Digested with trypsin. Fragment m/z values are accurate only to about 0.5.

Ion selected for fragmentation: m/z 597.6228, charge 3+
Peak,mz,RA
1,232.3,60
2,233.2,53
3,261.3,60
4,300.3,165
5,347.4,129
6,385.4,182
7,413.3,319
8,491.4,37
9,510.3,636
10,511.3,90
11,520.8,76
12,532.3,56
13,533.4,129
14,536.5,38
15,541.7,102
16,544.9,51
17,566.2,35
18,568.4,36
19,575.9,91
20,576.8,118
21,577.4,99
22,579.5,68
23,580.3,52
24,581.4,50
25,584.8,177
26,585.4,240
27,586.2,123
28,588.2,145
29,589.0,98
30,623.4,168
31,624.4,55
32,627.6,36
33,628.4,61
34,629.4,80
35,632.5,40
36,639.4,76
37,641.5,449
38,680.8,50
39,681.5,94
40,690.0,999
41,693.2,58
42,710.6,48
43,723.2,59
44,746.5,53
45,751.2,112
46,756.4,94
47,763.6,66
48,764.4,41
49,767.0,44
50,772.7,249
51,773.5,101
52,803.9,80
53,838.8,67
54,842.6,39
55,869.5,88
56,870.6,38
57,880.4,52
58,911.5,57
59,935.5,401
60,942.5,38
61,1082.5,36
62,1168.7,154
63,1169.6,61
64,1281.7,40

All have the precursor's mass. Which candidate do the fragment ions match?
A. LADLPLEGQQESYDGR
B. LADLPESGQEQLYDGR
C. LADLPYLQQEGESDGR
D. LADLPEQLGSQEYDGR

LADLPESGQEQLYDGR, labeled B. How many b and y ions match? 14 for A, 18 for B, 10 for C and 15 for D.

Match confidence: 99%
Peak assignments: 232.3 -> y2, 347.4 -> y3, 510.3 -> y4, 623.4 -> y5, 880.4 -> y7, 533.4 -> y9++, 576.8 -> y10++, 690.0 -> y12++, 746.5 -> y13++, 803.9 -> y14++, 300.3 -> b3, 413.3 -> b4, 639.4 -> b6, 911.5 -> b9, 520.8 -> b10++, 1168.7 -> b11, 584.8 -> b11++, 575.9 -> b11-H2O++, 385.4 -> a4, 641.5 -> y11++ or b12++, 511.3 -> y4 iso1, 624.4 -> y5 iso1, 1169.6 -> b11 iso1